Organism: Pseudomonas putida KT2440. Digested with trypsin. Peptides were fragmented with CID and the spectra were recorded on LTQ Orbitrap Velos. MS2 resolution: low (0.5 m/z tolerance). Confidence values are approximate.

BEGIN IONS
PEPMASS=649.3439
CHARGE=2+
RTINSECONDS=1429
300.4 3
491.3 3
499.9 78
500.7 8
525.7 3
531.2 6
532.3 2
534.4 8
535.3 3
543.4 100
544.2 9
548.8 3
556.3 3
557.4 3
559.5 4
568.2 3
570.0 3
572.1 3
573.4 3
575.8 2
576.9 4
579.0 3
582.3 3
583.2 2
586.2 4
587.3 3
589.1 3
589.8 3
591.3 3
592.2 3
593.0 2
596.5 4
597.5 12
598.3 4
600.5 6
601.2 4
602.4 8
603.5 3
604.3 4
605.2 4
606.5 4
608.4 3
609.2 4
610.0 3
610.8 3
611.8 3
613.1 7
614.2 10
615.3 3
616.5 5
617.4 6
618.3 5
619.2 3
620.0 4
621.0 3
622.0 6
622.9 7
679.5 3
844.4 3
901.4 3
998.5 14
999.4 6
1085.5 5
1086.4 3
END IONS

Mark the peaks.
- 499.9: y11^2
- 531.2: y6
- 532.3: y6 iso1
- 534.4: y12-H2O^2
- 543.4: y12^2
- 568.2: b6
- 602.4: y7
- 603.5: y7 iso1
- 844.4: y9
- 901.4: y10
- 998.5: y11
- 999.4: y11 iso1
- 1085.5: y12
- 1086.4: y12 iso1

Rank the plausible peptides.
LVSPGNQAGAGQAK
Est. probability: 99%
Lower-ranked matches: none found